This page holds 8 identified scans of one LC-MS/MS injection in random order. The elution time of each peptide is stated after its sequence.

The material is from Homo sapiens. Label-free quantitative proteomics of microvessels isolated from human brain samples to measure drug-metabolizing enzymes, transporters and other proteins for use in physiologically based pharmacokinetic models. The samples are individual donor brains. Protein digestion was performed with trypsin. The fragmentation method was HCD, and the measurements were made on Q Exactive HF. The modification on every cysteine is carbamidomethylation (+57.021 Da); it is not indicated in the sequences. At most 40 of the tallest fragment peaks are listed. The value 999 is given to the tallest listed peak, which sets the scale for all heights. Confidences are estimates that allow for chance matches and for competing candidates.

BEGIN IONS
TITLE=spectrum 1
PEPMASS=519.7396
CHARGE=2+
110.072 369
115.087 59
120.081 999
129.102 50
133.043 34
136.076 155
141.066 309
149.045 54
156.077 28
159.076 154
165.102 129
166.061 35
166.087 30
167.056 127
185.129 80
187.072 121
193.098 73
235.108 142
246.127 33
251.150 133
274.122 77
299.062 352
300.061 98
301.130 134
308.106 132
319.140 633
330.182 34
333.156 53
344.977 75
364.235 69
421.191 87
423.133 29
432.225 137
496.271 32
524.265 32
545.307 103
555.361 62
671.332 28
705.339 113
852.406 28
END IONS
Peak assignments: 319.14 [y2 +HY], 432.23 [y3 +I], 545.31 [y4 +I], 705.34 [y5 +C], 852.41 [y6 +F], 187.07 [b2 +AD], 301.13 [y2-H2O], 159.08 [a2], 246.13 [CI-CO internal], 251.15 [IH internal], 274.12 [CI internal], 308.11 [FC internal], 364.24 [IIH internal], 421.19 [FCI internal], 423.13 [DFC internal], 524.27 [CIIH internal], 110.07 [imm. H], 120.08 [imm. F], 133.04 [imm. C(cam)], 136.08 [imm. Y]
First choice: ADFCIIHY
Match probability: 99%
Eluted at 99.5 min

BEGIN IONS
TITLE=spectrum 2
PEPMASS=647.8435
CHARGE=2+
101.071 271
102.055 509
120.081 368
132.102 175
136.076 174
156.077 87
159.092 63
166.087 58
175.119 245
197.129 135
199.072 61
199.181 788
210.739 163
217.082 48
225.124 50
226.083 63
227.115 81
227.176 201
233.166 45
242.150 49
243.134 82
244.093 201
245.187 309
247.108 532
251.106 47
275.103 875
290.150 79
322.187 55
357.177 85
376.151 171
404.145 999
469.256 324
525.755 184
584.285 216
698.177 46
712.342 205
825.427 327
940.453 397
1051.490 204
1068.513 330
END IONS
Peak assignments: 175.12 [y1 +R], 322.19 [y2 +F], 469.26 [y3 +F], 584.29 [y4 +D], 712.34 [y5 +Q], 825.43 [y6 +L], 940.45 [y7 +D], 1068.51 [y8 +Q], 227.18 [b2 +LL], 1051.49 [y8-NH3], 525.76 [y8-H2O^2+], 199.18 [a2], 242.15 [LQ internal], 244.09 [QD internal], 357.18 [LQD internal], 101.07 [imm. Q], 120.08 [imm. F]
First choice: LLQDLQDFFR
Match probability: 99%
Eluted at 157.5 min

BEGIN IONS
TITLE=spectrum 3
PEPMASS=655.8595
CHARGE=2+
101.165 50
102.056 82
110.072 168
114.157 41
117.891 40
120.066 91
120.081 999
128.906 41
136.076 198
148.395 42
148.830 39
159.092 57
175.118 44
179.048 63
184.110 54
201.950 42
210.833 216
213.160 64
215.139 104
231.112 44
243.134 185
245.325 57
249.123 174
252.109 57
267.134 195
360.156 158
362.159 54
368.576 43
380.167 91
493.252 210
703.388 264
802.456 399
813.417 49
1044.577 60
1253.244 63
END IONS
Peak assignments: 120.07 [y1 +T], 267.13 [y2 +F], 252.11 [b2 +HN], 380.17 [b3 +Q], 493.25 [b4 +L], 703.39 [b6 +PL], 802.46 [b7 +V], 1044.58 [b9 +IE], 102.06 [y1-H2O], 249.12 [y2-H2O], 362.16 [b3-H2O], 213.16 [LV internal], 215.14 [IE-CO internal], 243.13 [IE internal], 110.07 [imm. H], 120.08 [imm. F]
First choice: HNQLPLVIEFT
Match probability: 99%
Eluted at 145.1 min

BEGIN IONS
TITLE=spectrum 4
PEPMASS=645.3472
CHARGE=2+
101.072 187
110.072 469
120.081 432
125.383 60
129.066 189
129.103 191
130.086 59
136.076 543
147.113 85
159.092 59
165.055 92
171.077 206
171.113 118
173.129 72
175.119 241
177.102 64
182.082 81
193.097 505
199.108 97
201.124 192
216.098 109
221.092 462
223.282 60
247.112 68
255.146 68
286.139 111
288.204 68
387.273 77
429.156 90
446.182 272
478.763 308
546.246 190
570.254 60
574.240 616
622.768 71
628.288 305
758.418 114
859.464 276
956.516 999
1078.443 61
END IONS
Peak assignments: 175.12 [y1 +R], 288.20 [y2 +L], 387.27 [y3 +V], 758.42 [y6 +QQD], 859.46 [y7 +T], 956.52 [y8 +P], 478.76 [y8^2+], 221.09 [b2 +GY], 193.10 [a2], 171.11 [PT-CO internal], 199.11 [PT internal], 570.25 [PTQQD internal], 101.07 [imm. Q], 136.08 [imm. Y]
First choice: GYLPTQQDVLR
Match probability: 99%
Eluted at 73.4 min

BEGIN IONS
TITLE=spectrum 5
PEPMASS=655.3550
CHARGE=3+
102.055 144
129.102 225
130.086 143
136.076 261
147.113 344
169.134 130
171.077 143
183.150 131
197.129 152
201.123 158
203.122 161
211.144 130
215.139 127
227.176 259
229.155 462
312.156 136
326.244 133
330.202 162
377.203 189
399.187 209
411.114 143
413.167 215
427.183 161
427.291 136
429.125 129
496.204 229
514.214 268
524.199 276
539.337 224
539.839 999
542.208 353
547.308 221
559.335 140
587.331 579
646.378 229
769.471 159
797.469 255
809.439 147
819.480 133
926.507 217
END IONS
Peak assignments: 147.11 [y1 +K], 377.20 [y3 +TE], 547.31 [y5 +GI], 646.38 [y6 +V], 809.44 [y7 +Y], 587.33 [b5], 797.47 [b7 +PL], 926.51 [b8 +E], 129.10 [y1-H2O], 130.09 [y1-NH3], 559.34 [a5], 769.47 [a7], 102.06 [imm. E], 136.08 [imm. Y]
First choice: SFRPVPLEQTYVGITEK
Match probability: 99%
Eluted at 100.5 min

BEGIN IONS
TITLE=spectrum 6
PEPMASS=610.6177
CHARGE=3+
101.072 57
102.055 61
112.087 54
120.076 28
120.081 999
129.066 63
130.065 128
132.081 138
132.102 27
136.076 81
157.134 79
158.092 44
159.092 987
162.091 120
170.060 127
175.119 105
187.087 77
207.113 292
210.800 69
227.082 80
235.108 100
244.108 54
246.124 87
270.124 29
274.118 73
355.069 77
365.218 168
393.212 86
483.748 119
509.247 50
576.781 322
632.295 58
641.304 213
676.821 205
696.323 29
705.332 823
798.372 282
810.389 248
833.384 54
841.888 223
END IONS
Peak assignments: 175.12 [y1 +R], 509.25 [y5], 810.39 [y8 +PGF], 483.75 [y9^2+ +R], 576.78 [y11^2+ +GQ(+0.98)], 641.30 [y12^2+ +E], 676.82 [y13^2+ +A], 705.33 [y14^2+ +G], 798.37 [y15^2+ +W], 841.89 [y16^2+ +S], 235.11 [b2 +FS], 158.09 [y1-NH3], 632.30 [y12-H2O^2+], 207.11 [a2], 101.07 [GA-CO internal], 129.07 [GA internal], 244.11 [WG internal], 246.12 [SW-CO internal], 274.12 [SW internal], 102.06 [imm. E], 112.09 [imm. R-NH3], 120.08 [imm. F], 136.08 [imm. Y], 159.09 [imm. W]
First choice: FSWGAEGQ(+0.98)RPGFGYGGR
Match probability: 98%
Eluted at 85.5 min

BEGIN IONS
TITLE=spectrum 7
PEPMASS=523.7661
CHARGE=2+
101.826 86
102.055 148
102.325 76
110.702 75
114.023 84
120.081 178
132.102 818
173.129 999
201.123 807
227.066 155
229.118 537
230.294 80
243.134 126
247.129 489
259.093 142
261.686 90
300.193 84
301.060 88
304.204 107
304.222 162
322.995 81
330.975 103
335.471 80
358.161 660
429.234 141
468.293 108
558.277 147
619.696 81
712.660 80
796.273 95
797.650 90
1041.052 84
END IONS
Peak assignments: 132.10 [y1 +L], 247.13 [y2 +D], 201.12 [b2 +SI], 300.19 [b3 +V], 429.23 [b4 +E], 558.28 [b5 +E], 229.12 [y2-H2O], 358.16 [y3-H2O], 173.13 [a2], 243.13 [EI internal], 259.09 [EE internal], 102.06 [imm. E]
First choice: SIVEEIEDL
Match probability: 99%
Eluted at 161.9 min

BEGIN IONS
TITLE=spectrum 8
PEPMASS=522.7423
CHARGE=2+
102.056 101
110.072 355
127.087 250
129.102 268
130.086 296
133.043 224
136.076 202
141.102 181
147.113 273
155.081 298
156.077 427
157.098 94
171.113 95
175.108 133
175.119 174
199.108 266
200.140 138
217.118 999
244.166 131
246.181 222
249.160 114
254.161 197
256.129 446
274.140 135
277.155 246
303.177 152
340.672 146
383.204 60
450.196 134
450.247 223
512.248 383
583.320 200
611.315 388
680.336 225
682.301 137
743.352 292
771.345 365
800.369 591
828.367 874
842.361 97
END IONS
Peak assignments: 217.12 [y2 +PT], 274.14 [y3 +G], 254.16 [b2 +RP], 383.20 [b3 +E], 512.25 [b4 +E], 611.32 [b5 +V], 771.35 [b6 +C], 828.37 [b7 +G], 102.06 [y1-H2O], 199.11 [y2-H2O], 256.13 [y3-H2O], 583.32 [a5], 743.35 [a6], 800.37 [a7], 127.09 [GP-CO internal], 155.08 [GP internal], 133.04 [imm. C(cam)]
First choice: RPEEVCGPT
Match probability: 99%
Eluted at 14.3 min